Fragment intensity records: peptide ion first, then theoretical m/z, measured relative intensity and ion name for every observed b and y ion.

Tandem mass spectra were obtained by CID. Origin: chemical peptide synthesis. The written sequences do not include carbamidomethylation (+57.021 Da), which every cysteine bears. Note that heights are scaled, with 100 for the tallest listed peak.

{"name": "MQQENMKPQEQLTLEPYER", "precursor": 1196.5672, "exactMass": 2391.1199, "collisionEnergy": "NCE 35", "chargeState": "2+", "data": [[517.208,1,"b4"],[564.278,30,"y4"],[631.250,2,"b5"],[693.320,12,"y5"],[762.291,10,"b6"],[806.404,5,"y6"],[890.386,3,"b7"],[907.452,11,"y7"],[938.467,6,"y15++"],[1002.988,3,"y16++"],[1020.536,6,"y8"],[1067.018,5,"y17++"],[1115.497,2,"b9"],[1131.047,2,"y18++"],[1148.595,10,"y9"],[1244.540,2,"b10"],[1277.637,4,"y10"],[1372.598,2,"b11"],[1405.696,1,"y11"],[1485.682,9,"b12"],[1502.749,100,"y12"],[1586.730,2,"b13"],[1630.844,12,"y13"],[1699.814,7,"b14"],[1761.884,4,"y14"],[1828.857,15,"b15"],[1875.927,2,"y15"]]}

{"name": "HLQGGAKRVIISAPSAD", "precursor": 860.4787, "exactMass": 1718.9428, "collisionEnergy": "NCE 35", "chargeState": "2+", "data": [[251.150,6,"b2"],[292.114,4,"y3"],[379.209,2,"b3"],[389.167,66,"y4"],[460.204,12,"y5"],[493.252,2,"b5"],[547.236,10,"y6"],[564.289,4,"b6"],[578.838,2,"y11++"],[587.364,17,"b11++"],[630.880,11,"b12++"],[660.320,12,"y7"],[666.399,94,"b13++"],[692.384,7,"b7"],[714.925,14,"b14++"],[735.407,25,"y15++"],[758.441,27,"b15++"],[773.404,2,"y8"],[791.949,22,"y16++"],[793.960,100,"b16++"],[848.485,7,"b8"],[872.472,1,"y9"],[947.553,8,"b9"],[1028.573,12,"y10"],[1060.637,30,"b10"],[1156.668,11,"y11"],[1173.721,75,"b11"],[1227.706,5,"y12"],[1260.754,13,"b12"],[1284.727,7,"y13"],[1331.791,76,"b13"],[1341.749,24,"y14"],[1469.807,20,"y15"],[1582.891,1,"y16"]]}

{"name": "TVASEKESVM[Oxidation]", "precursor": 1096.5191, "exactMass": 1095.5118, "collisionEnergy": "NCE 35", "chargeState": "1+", "data": [[488.235,4,"b5"],[609.291,10,"y5"],[616.330,11,"b6"],[738.334,3,"y6"],[745.373,37,"b7"],[825.366,14,"y7"],[832.405,28,"b8"],[896.403,21,"y8"],[931.473,100,"b9"]]}

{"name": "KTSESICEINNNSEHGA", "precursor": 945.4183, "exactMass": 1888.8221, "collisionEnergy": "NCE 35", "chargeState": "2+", "data": [[284.135,12,"y3"],[413.178,5,"y4"],[446.225,8,"b4"],[468.211,3,"b8++"],[500.210,12,"y5"],[533.257,3,"b5"],[581.774,3,"b10++"],[614.253,17,"y6"],[622.752,1,"y11++"],[646.341,22,"b6"],[679.294,4,"y12++"],[695.817,8,"b12++"],[722.810,2,"y13++"],[728.296,25,"y7"],[739.333,2,"b13++"],[787.331,2,"y14++"],[806.371,16,"b7"],[830.847,3,"y15++"],[842.339,100,"y8"],[872.384,90,"b15++"],[881.371,17,"y16++"],[900.894,36,"b16++"],[935.414,13,"b8"],[955.423,29,"y9"],[1048.498,63,"b9"],[1084.465,34,"y10"],[1162.541,20,"b10"],[1244.496,84,"y11"],[1276.584,12,"b11"],[1357.580,18,"y12"],[1390.627,12,"b12"],[1444.612,30,"y13"],[1477.659,9,"b13"],[1573.655,5,"y14"],[1606.701,34,"b14"],[1660.687,11,"y15"],[1743.760,2,"b15"],[1761.734,6,"y16"]]}

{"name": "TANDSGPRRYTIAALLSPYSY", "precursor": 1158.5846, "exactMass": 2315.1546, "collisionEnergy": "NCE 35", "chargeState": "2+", "data": [[529.229,4,"y4"],[616.261,2,"y5"],[737.873,2,"b14++"],[794.416,2,"b15++"],[799.369,1,"b8"],[837.454,2,"y14++"],[850.958,3,"b16++"],[885.981,2,"y15++"],[894.474,3,"b17++"],[913.467,1,"y8"],[914.491,3,"y16++"],[943.000,3,"b18++"],[958.007,100,"y17++"],[1015.521,2,"y18++"],[1024.532,2,"b19++"],[1068.048,3,"b20++"],[1108.061,1,"y20++"],[1118.534,2,"b10"],[1517.800,2,"y13"],[1770.954,4,"y15"]]}

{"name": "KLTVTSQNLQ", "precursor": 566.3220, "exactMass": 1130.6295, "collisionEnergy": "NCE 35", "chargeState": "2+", "data": [[242.186,5,"b2"],[260.160,11,"y2"],[343.234,8,"b3"],[374.203,5,"y3"],[436.745,8,"b8++"],[442.302,37,"b4"],[493.287,40,"b9++"],[502.262,10,"y4"],[543.350,38,"b5"],[589.294,19,"y5"],[630.382,7,"b6"],[690.342,29,"y6"],[758.441,15,"b7"],[789.410,10,"y7"],[872.484,21,"b8"],[890.458,7,"y8"],[985.568,100,"b9"]]}

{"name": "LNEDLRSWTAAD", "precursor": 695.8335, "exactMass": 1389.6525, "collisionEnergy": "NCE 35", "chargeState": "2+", "data": [[205.082,4,"y2"],[228.134,4,"b2"],[276.119,6,"y3"],[357.177,5,"b3"],[377.167,10,"y4"],[472.204,7,"b4"],[507.754,3,"b8++"],[517.749,6,"y9++"],[558.278,13,"b9++"],[563.246,13,"y5"],[582.270,4,"y10++"],[585.288,54,"b5"],[593.796,50,"b10++"],[629.315,100,"b11++"],[639.291,6,"y11++"],[650.278,8,"y6"],[741.389,22,"b6"],[806.379,16,"y7"],[828.421,9,"b7"],[919.463,13,"y8"],[1014.500,39,"b8"],[1034.490,9,"y9"],[1115.548,32,"b9"],[1163.533,12,"y10"],[1186.585,24,"b10"]]}

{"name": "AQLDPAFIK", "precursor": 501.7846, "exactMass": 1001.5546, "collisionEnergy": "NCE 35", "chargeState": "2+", "data": [[200.103,36,"b2"],[260.197,4,"y2"],[313.187,13,"b3"],[407.265,1,"y3"],[428.214,11,"b4"],[466.266,4,"y8++"],[575.355,23,"y5"],[596.304,1,"b6"],[690.382,38,"y6"],[743.372,4,"b7"],[803.466,100,"y7"],[856.456,5,"b8"]]}

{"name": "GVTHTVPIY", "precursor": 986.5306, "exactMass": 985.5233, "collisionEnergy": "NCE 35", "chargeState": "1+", "data": [[392.218,1,"y3"],[395.204,2,"b4"],[496.251,10,"b5"],[595.320,100,"b6"],[692.373,2,"b7"],[729.393,3,"y6"],[805.457,30,"b8"],[830.441,5,"y7"]]}

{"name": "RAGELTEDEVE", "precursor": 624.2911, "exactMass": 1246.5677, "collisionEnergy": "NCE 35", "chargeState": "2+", "data": [[247.129,11,"y2"],[376.171,1,"y3"],[414.210,3,"b4"],[436.709,2,"b8++"],[491.198,4,"y4"],[501.230,23,"b9++"],[527.294,14,"b5"],[550.765,100,"b10++"],[628.341,1,"b6"],[721.289,6,"y6"],[757.384,12,"b7"],[834.373,3,"y7"],[872.411,7,"b8"],[1001.453,61,"b9"],[1100.522,56,"b10"]]}

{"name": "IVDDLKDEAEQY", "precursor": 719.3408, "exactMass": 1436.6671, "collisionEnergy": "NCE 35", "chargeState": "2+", "data": [[213.160,4,"b2"],[310.140,14,"y2"],[328.187,4,"b3"],[439.182,4,"y3"],[443.214,6,"b4"],[464.735,2,"b8++"],[498.238,3,"y8++"],[510.219,13,"y4"],[555.751,4,"y9++"],[556.298,21,"b5"],[564.775,16,"b10++"],[613.265,17,"y10++"],[628.804,100,"b11++"],[639.262,2,"y5"],[662.799,7,"y11++"],[684.393,13,"b6"],[754.289,2,"y6"],[799.420,4,"b7"],[882.384,13,"y7"],[928.462,13,"b8"],[995.468,3,"y8"],[999.499,16,"b9"],[1110.495,2,"y9"],[1128.542,29,"b10"],[1225.522,18,"y10"],[1256.600,5,"b11"]]}

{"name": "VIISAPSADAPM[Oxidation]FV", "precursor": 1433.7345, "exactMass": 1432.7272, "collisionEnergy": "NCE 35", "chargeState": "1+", "data": [[484.313,4,"b5"],[509.243,35,"y4"],[580.280,24,"y5"],[581.366,18,"b6"],[695.307,11,"y6"],[739.435,5,"b8"],[854.462,14,"b9"],[925.499,43,"b10"],[950.429,100,"y9"],[1021.466,25,"y10"],[1022.552,50,"b11"],[1108.498,16,"y11"],[1169.587,2,"b12"],[1221.582,18,"y12"],[1316.656,5,"b13"],[1334.666,8,"y13"]]}

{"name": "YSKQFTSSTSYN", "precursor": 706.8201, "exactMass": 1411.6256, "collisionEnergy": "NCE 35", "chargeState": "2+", "data": [[251.103,13,"b2"],[296.124,33,"y2"],[379.198,10,"b3"],[383.156,15,"y3"],[421.706,3,"b7++"],[465.222,2,"b8++"],[484.204,21,"y4"],[507.256,41,"b4"],[515.746,3,"b9++"],[559.262,48,"b10++"],[571.236,42,"y5"],[581.772,13,"y10++"],[625.288,10,"y11++"],[640.793,40,"b11++"],[654.325,81,"b5"],[658.268,68,"y6"],[755.372,100,"b6"],[759.316,77,"y7"],[842.404,63,"b7"],[906.384,31,"y8"],[929.436,41,"b8"],[1030.484,51,"b9"],[1034.443,23,"y9"],[1117.516,59,"b10"],[1162.537,24,"y10"],[1249.570,5,"y11"],[1280.579,39,"b11"]]}